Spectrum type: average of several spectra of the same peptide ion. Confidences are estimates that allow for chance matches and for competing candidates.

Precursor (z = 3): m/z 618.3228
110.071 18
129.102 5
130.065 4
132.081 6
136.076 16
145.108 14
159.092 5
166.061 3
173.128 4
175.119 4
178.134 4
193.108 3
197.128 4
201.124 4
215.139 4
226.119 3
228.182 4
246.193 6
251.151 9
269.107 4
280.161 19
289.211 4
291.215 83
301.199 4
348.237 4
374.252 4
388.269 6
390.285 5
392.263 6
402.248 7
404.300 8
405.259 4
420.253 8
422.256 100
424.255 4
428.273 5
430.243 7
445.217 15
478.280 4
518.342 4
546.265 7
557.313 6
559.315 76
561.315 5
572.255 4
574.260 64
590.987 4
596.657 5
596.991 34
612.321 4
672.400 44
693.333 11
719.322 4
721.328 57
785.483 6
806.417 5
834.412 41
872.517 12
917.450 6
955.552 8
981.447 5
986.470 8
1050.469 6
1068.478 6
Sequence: [iTRAQ4plex]-EGNEFLM[Oxidation]SILHMK[iTRAQ4plex]
P(correct): 99%
PTMs: an iTRAQ 4-plex tag on the N-terminus, oxidation on M7 and an iTRAQ 4-plex tag on K13; Formula: C76[13C]6H133N19[15N]2O23S2; Calculated mass: 1851.9467 Da; Backbone bonds with an ion: 10 of 12; Protein: High molecular weight rhoptry protein 2 (RhopH2, C0H571); Position in protein: 90-102; Species: Plasmodium falciparum; Order not fixed by the main ion series: E1-N3
Labelled peaks: [(110.071, "imm(H)"), (145.108, "whole tag"), (173.128, "internal-SI-CO"), (201.124, "internal-SI"), (251.151, "internal-LH"), (269.107, "internal-HM"), (280.161, "y3++"), (291.215, "y1+"), (422.256, "y2+"), (445.217, "b3+"), (546.265, "a4+"), (559.315, "y3+"), (574.260, "b4+"), (596.991, "p-CH4SO+++"), (612.321, "p-H2O+++"), (672.400, "y4+"), (693.333, "a5+"), (721.328, "b5+"), (785.483, "y5+"), (806.417, "a6+"), (834.412, "b6+"), (872.517, "y6+"), (917.450, "b7-CH4SO+"), (955.552, "y7-CH4SO+"), (981.447, "b7+"), (1050.469, "b8-H2O+"), (1068.478, "b8+")]

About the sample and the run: Sample: Plasmodium falciparum. Fragmentation was done with HCD.